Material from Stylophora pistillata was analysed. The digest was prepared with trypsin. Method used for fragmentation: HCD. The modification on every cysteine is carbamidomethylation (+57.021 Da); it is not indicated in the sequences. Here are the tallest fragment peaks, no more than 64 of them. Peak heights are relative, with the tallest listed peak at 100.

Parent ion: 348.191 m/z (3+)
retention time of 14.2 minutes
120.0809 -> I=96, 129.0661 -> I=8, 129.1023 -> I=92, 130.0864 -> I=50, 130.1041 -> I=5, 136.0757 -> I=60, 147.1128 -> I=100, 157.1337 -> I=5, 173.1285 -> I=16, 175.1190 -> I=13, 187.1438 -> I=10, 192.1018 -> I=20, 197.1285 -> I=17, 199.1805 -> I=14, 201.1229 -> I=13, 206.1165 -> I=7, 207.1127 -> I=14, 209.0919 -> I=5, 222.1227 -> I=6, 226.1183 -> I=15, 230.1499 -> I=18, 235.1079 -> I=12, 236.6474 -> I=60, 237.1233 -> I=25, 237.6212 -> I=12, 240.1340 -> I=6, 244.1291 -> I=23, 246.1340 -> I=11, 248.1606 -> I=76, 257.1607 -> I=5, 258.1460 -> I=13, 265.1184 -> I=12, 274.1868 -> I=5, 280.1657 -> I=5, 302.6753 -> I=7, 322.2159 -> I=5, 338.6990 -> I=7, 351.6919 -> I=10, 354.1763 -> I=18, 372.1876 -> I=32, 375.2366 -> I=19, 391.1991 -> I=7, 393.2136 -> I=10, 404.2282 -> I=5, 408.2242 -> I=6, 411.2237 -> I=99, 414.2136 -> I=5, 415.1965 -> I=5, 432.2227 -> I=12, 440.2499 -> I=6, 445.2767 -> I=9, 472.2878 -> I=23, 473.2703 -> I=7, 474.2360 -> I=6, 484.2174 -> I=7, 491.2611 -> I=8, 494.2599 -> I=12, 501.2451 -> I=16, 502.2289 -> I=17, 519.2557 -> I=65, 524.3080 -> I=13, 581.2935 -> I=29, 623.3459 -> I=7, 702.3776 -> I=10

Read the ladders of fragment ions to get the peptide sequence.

The precursor appears at m/z 348.191 with charge 3+; its neutral mass is 1041.551 Da.

y series, reading in from the C-terminus, initial value water plus a proton (19.018):
y1 147.1128: +128.0950 = K
y2 248.1606: +101.0478 = T
y3 411.2237: +163.0631 = Y
y4 524.3080: +113.0843 = L/I
Going from the last y ion to the whole peptide (MH+): 518.25 = residues not identified by this step

Beginning at a proton (1.007), read the b ions from the N-terminus:
b2 244.1291: +243.1218 = possibly D + K, or R + S
b3 372.1876: +128.0585 = Q
b4 519.2557: +147.0681 = F

What the steps support is <gap 243.1218>QFLYTK; they leave the rest open. L is written for L/I.

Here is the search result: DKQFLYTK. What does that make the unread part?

243.1218 Da is DK, whose residues add up to 243.122.
Its calculated mass is 1041.549 Da, and the precursor gives 1041.551.

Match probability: 0.99
Peak identities:
Imm-F: 120.0809
y1-H2O: 129.1023
y1-NH3: 130.0864
y1-H2O+i: 130.1041
Imm-Y: 136.0757
y1: 147.1128
y3^2: 206.1165
b2-H2O: 226.1183
y2-H2O: 230.1499
int. YT-CO: 237.1233
b2: 244.1291
y2: 248.1606
int. KQ: 257.1607
int. YT: 265.1184
b3-H2O: 354.1763
b3: 372.1876
y3-H2O: 393.2136
int. KQF: 404.2282
y3: 411.2237
a4: 491.2611
b4-H2O: 501.2451
b4-NH3: 502.2289
b4: 519.2557
y4: 524.3080